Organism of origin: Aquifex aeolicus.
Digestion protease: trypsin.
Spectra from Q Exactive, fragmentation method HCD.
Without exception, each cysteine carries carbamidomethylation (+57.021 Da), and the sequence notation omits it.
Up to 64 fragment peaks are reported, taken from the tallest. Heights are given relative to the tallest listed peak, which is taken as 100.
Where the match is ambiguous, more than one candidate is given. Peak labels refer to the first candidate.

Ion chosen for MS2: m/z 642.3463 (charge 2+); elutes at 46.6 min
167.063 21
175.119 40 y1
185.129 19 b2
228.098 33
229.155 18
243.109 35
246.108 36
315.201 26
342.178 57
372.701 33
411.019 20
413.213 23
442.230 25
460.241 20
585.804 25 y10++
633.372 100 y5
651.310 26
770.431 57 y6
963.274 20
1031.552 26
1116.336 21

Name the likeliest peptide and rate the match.
LANSQHPTFIR
Conf.: confident
Not ruled out: none found

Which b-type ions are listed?
b2.

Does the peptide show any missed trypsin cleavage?
None were missed.

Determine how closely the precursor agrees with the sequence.
The m/z should be 642.3464 in theory, so the error is -0.1 ppm.